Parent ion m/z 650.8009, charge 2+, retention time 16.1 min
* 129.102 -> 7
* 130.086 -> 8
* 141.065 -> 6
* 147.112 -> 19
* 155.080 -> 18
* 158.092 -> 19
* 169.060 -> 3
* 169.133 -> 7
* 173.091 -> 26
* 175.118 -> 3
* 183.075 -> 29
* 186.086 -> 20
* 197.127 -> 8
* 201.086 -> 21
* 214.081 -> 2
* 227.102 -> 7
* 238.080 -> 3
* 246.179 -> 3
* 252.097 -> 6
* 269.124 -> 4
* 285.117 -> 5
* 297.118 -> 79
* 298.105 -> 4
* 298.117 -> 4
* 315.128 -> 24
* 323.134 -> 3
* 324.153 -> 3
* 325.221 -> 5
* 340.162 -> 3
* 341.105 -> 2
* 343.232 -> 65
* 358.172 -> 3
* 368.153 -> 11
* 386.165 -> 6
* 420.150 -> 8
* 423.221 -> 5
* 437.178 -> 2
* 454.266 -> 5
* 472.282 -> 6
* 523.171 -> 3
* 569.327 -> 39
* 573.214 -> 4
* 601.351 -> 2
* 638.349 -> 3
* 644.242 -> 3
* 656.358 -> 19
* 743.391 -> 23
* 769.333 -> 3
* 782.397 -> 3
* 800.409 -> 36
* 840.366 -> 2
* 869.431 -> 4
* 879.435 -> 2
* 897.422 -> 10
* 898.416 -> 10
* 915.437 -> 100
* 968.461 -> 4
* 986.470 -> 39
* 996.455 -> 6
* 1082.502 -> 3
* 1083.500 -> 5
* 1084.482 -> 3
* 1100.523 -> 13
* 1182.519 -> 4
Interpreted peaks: 147.112 -> y1; 246.179 -> y2; 343.232 -> y3; 569.327 -> y5; 656.358 -> y6; 743.391 -> y7; 800.409 -> y8; 915.437 -> y9; 986.470 -> y10; 1100.523 -> y11; 201.086 -> b2; 315.128 -> b3; 386.165 -> b4; 129.102 -> y1-H2O; 130.086 -> y1-NH3; 325.221 -> y3-H2O; 454.266 -> y4-H2O; 638.349 -> y6-H2O; 782.397 -> y8-H2O; 897.422 -> y9-H2O; 898.416 -> y9-NH3; 968.461 -> y10-H2O; 1082.502 -> y11-H2O; 1083.500 -> y11-NH3; 183.075 -> b2-H2O; 297.118 -> b3-H2O; 298.105 -> b3-NH3; 368.153 -> b4-H2O; 173.091 -> a2; 358.172 -> a4; 158.092 -> internal-AN-CO; 169.133 -> internal-PV-CO; 186.086 -> internal-AN; 197.127 -> internal-PV; 227.102 -> internal-PE; 324.153 -> internal-PEP; 423.221 -> internal-PEPV
Proposed peptides:
- EANAN[Deamidated]GSSPEPVK | 99%
Chemical formula: C53H85N15O23 | Calculated mass: 1299.5943 Da | Precursor mass error: -5.4 ppm | Matched intensity: 86% | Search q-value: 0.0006 | Source protein: MAP7 domain-containing protein 1 (MAP7D1, Q3KQU3) | Position in protein: 735-747 | Precursor neutral mass: 1299.587 Da

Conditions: Organism: Homo sapiens. Protease used: trypsin. Spectra were acquired by HCD fragmentation; the instrument was Orbitrap Exploris 480.